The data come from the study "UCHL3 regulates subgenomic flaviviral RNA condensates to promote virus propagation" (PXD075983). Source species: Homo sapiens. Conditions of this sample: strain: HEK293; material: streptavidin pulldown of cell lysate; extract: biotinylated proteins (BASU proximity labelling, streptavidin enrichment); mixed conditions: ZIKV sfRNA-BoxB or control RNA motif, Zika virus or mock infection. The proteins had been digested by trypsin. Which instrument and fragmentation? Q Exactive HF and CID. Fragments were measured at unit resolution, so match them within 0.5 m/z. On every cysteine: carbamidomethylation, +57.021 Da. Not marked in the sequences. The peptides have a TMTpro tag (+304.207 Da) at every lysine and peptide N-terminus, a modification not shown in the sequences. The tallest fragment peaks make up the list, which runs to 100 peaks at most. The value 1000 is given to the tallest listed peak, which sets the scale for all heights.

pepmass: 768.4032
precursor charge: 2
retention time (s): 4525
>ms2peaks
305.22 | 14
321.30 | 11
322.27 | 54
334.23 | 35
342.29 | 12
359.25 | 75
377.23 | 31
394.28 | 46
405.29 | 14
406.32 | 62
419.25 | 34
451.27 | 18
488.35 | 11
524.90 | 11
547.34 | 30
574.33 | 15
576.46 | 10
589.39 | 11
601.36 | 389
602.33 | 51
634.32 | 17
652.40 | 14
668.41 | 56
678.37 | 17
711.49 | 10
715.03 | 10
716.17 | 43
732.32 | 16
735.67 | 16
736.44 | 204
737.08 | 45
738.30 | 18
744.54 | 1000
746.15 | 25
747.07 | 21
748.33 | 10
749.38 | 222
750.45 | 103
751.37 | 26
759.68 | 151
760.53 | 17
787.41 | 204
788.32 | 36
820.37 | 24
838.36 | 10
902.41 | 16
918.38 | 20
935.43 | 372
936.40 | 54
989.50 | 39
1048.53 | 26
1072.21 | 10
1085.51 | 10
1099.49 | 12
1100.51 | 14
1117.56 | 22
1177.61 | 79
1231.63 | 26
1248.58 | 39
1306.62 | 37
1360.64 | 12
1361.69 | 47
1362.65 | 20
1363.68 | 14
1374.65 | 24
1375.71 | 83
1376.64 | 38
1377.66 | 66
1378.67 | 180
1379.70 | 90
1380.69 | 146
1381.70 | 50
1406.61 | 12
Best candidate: NQSDADLEALR [99%]
Modified residues: only the fixed ones; Chemical formula: C57[13C]7H107N17[15N]2O24; Theoretical neutral mass: 1534.7912 Da; Precursor mass error: +0.4 ppm; Protein: Apoptosis-stimulating of p53 protein 2 (TP53BP2, Q13625); Species: Homo sapiens; Measured neutral mass: 1534.792 Da; Residues whose order the peaks leave open: S3-D4
Ions assigned:
| m/z | ion |
|---|---|
| 359.25 | y3 |
| 394.28 | y7^2 |
| 419.25 | b1 |
| 547.34 | b2 |
| 601.36 | y5 |
| 602.33 | y5 isotope |
| 749.38 | b4 |
| 750.45 | b4 isotope |
| 759.68 | precursor-18^2 |
| 787.41 | y7 |
| 788.32 | y7 isotope |
| 820.37 | b5 |
| 918.38 | b6-17 |
| 935.43 | b6 |
| 936.40 | b6 isotope |
| 989.50 | y9 |
| 1048.53 | b7 |
| 1117.56 | y10 |
| 1177.61 | b8 |
| 1231.63 | b9-17 |
| 1248.58 | b9 |
| 1361.69 | b10 |
| 1362.65 | b10 isotope |